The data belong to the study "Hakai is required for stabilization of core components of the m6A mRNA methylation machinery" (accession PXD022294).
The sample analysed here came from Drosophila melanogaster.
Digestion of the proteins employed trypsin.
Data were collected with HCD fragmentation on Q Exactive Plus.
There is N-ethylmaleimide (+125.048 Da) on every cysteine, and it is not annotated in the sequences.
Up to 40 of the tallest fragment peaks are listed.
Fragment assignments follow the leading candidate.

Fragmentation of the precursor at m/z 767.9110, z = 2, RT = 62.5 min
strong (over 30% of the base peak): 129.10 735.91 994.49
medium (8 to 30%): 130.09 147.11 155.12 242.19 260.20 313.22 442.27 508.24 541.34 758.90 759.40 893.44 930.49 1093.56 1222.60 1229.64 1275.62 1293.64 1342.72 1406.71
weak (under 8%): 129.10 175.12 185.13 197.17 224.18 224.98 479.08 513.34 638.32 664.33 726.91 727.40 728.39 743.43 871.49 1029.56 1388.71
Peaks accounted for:
147.11 y1
260.20 y2
664.33 y5
893.44 y7
994.49 y8
1093.56 y9
1222.60 y10
1293.64 y11
1406.71 y12
242.19 b2
313.22 b3
442.27 b4
541.34 b5
743.43 b7
871.49 b8
1275.62 b11
638.32 b11++
1388.71 b12
129.10 y1-H2O
130.09 y1-NH3
728.39 y6-CH4SO
930.49 y8-CH4SO
1029.56 y9-CH4SO
1229.64 y11-CH4SO
1342.72 y12-CH4SO
224.18 b2-H2O
513.34 a5
735.91 p-CH4SO++
758.90 p-H2O++
759.40 p-NH3++
185.13 int. LA
Sequence: KLAEVTTQM(ox)QEIK
P(correct): 0.99
Modified residues: oxidation on M9 | Formula: C65H115N17O23S | Calculated monoisotopic mass: 1533.8072 Da | Error: +0.1 ppm | Explained intensity: 91% | Bond coverage: 10 of 12 | Measured neutral mass: 1533.807 Da | Order not fixed by the main ion series: M9-E11